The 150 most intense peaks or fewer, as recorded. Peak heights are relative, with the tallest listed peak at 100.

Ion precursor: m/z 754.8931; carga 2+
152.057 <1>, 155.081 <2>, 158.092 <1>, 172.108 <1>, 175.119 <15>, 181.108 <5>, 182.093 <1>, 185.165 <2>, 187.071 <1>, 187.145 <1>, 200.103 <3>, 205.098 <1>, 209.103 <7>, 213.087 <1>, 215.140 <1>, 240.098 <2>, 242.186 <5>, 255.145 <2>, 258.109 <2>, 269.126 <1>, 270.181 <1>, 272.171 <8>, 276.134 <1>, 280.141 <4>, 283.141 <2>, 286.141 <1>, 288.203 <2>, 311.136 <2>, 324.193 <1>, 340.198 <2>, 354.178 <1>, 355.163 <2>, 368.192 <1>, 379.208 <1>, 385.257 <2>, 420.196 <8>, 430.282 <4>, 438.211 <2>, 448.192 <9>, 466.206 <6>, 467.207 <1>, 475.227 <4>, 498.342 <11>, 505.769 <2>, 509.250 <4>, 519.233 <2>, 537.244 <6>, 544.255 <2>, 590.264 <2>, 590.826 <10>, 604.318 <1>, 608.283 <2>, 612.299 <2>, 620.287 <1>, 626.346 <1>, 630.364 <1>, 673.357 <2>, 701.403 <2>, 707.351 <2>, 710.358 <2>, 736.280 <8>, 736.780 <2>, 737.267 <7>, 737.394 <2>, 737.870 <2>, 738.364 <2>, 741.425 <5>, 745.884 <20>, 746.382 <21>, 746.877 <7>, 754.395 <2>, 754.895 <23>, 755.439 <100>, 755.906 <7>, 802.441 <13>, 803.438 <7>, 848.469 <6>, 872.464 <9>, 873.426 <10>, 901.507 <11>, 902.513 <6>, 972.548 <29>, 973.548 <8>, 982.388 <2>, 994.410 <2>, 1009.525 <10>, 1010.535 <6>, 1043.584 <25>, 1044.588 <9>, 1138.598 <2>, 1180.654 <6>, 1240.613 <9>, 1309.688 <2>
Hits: {"EQAHAAVTAAEAALR": 0.99}
Calculated mass: 1507.7743 Da; Error: -1.8 ppm; Bond coverage: 11 of 14; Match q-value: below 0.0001; Protein: Efflux transporter, RND family, MFP subunit (SPO1497, Q5LTB7); Taxon: Ruegeria pomeroyi; Residues whose order the peaks leave open: E1-Q2, A10-E11
Labelled peaks: y1-NH3 at 158.092 | int QA-CO at 172.108 | y1 at 175.119 | int AH-CO at 181.108 | int QA at 200.103 | int AH at 209.103 | b2-H2O at 240.098 | b2 at 258.109 | int AHA at 280.141 | y2 at 288.203 | b3-H2O at 311.136 | b7++ at 354.178 | int HAAV at 379.208 | y4 at 430.282 | a4 at 438.211 | b4-H2O at 448.192 | b4 at 466.206 | b4 isotope at 467.207 | a5 at 509.250 | b5-H2O at 519.233 | b5 at 537.244 | b6-H2O at 590.264 | y12++ at 590.826 | b6 at 608.283 | y13++ at 626.346 | y6 at 630.364 | y7 at 701.403 | b7 at 707.351 | precursor-H2O++ at 745.884 | precursor-NH3++ at 746.382 | precursor-NH3++ isotope at 746.877 | precursor++ at 754.895 | y8 at 802.441 | y8 isotope at 803.438 | y9 at 901.507 | y9 isotope at 902.513 | y10 at 972.548 | y10 isotope at 973.548 | y11 at 1043.584 | y11 isotope at 1044.588 | y12 at 1180.654

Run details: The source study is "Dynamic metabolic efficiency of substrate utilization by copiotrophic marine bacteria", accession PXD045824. Organisms in this study: Alteromonas macleodii and Ruegeria pomeroyi DSS-3. Sample details: strain: DSS-3; material: cells; medium: acetate. The peptides come from proteins digested with trypsin. Instrument used: Orbitrap Fusion.